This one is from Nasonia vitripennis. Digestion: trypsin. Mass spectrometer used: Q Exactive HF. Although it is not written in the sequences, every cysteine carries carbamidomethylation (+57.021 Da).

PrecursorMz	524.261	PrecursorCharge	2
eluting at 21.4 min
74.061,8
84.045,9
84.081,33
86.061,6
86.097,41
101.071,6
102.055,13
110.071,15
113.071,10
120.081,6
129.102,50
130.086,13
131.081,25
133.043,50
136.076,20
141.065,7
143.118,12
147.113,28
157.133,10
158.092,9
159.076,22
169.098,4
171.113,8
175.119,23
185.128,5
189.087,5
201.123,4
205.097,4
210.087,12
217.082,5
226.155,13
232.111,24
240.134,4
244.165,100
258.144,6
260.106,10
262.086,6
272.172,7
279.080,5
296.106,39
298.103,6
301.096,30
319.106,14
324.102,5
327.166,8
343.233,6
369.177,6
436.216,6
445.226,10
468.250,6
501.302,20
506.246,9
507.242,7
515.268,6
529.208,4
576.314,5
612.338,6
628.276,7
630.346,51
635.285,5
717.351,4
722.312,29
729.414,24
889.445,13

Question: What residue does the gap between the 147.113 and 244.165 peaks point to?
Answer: A gap of 97.052 fits proline (P), residue mass 97.053.

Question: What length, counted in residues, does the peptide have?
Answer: Peptide length = 10 residues.

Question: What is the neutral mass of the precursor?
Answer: Result 1046.507 Da; calc: (m/z − 1.00728) × 2.

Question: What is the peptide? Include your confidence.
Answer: GTCVEGTVPK [0.99]

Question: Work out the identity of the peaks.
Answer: immonium T 74.061, immonium E-H2O 84.045, immonium K-NH3 84.081, immonium E 102.055, y1-H2O 129.102, y1-NH3 130.086, a2 131.081, immonium C(cam) 133.043, b2-H2O 141.065, y1 147.113, b2 159.076, y2-H2O 226.155, int(GTV-H2O) 240.134, y2 244.165, int(GTV) 258.144, b3-H2O 301.096, b3 319.106, y3 343.233, y8-H2O²⁺ 436.216, y8²⁺ 445.226, y5 501.302, b5-H2O 529.208, y6-H2O 612.338, y6 630.346, y7 729.414, y8 889.445

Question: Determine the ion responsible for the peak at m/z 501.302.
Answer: Peak m/z 501.302 -> y5: the last 5 residues (GTVPK), charge 1+.

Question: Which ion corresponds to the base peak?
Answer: m/z 244.165 corresponds to y2, i.e. the last 2 residues (PK), charge 1+.

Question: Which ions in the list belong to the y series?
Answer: y1, y2, y3, y5, y6, y7 and y8.